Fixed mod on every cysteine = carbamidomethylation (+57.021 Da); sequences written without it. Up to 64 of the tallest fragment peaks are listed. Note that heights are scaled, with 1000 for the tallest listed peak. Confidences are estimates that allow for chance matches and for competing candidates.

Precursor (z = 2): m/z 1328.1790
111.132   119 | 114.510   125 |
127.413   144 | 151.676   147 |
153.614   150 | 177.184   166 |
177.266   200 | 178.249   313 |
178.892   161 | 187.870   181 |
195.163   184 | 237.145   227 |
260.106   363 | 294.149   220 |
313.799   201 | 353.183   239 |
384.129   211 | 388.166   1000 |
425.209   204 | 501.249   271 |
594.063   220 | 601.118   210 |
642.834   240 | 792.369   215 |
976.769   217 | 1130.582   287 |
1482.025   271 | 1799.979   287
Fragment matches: 388.17 = b(3) | 260.11 = b(2) | 1799.98 = y(18)-CH4SO | 501.25 = b(4) | 294.15 = y(2) | 792.37 = b(6)
Leading candidate: CVQIQYPTATGAGFNSIIDVLLM[Oxidation]K
ID confidence: weak, 60%
Next best: none in contention

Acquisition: Derived from Prevotella intermedia ATCC 25611 = DSM 20706. Peptides were generated by digestion with trypsin. The instrument in this experiment was Orbitrap Fusion Lumos.